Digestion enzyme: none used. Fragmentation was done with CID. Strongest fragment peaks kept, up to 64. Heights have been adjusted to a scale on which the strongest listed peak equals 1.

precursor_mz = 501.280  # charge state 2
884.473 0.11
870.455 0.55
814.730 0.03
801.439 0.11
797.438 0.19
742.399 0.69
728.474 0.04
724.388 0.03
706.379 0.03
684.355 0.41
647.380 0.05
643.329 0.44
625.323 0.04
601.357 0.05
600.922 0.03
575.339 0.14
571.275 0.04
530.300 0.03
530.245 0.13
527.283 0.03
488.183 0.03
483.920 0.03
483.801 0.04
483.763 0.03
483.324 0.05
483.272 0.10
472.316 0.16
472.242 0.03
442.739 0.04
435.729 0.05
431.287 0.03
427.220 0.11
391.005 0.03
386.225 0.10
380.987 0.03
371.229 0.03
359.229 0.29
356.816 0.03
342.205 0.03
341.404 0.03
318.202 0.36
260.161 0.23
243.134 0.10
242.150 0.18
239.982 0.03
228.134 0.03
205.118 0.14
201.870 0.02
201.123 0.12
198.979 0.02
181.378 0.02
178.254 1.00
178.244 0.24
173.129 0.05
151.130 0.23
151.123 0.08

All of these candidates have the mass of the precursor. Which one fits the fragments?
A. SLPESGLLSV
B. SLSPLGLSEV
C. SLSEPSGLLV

It is A, SLPESGLLSV. b and y ions matched in the spectrum: 11 for A, 3 for B and 3 for C.

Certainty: near certain
Interpreted peaks: 173.13 [a2]; 201.12 [b2]; 205.12 [y2]; 318.20 [y3]; 371.23 [int SGLL]; 427.22 [b4]; 431.29 [y4]; 571.28 [b6]; 575.34 [y6]; 684.36 [b7]; 797.44 [b8]; 801.44 [y8]; 884.47 [b9]
Likely interfering peptide: ALSEELVQL/2 at m/z 501.28, with 260.16 [y2]; 359.23 [y3]; 472.32 [y4]; 530.25 [b5]; 601.36 [y5]; 643.33 [b6]; 742.40 [b7]; 870.46 [b8]